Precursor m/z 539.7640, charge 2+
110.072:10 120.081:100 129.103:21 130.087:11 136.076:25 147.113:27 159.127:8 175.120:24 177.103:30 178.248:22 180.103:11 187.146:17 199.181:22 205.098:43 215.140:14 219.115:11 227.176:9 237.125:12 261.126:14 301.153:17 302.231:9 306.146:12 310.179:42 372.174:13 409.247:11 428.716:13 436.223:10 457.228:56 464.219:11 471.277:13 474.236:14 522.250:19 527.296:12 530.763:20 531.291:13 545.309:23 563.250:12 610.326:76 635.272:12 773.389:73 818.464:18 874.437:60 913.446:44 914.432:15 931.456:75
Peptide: FGTYSNVYK
How sure: 0.99
Modified residues: none
Chemical formula: C51H71N11O15
Theoretical neutral mass: 1077.5131 Da
Precursor mass error: +0.3 ppm
Intensity explained: 69%
Bonds covered: 7 of 8
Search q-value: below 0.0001
Source protein: Peroxiredoxin-like 2A (CELE_R53.5, Q22020)
Protein's organism: Caenorhabditis elegans
Measured neutral mass: 1077.513 Da
What each peak is: {"120.08": "imm(F)", "129.10": "y1-18", "130.09": "y1-17", "136.08": "imm(Y)", "147.11": "y1", "177.10": "a2", "205.10": "b2", "301.15": "int SNV", "306.15": "b3", "310.18": "y2", "409.25": "y3", "428.72": "y7-18(2+)", "457.23": "y8-18(2+)", "464.22": "int YSNV", "530.76": "prec-18(2+)", "610.33": "y5", "773.39": "y6", "874.44": "y7", "913.45": "y8-18", "914.43": "y8-17", "931.46": "y8"}

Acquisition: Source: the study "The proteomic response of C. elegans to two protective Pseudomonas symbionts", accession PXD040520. Sample: Caenorhabditis elegans. Recorded for this sample: material: whole body; genotype: wild type; treatment: Pseudomonas lurida MYb11; time: 12 h post L4 (young adult); medium: peptone-free medium plates. Protease used: trypsin. The instrument in this experiment was Orbitrap Fusion Lumos; ions were fragmented by HCD.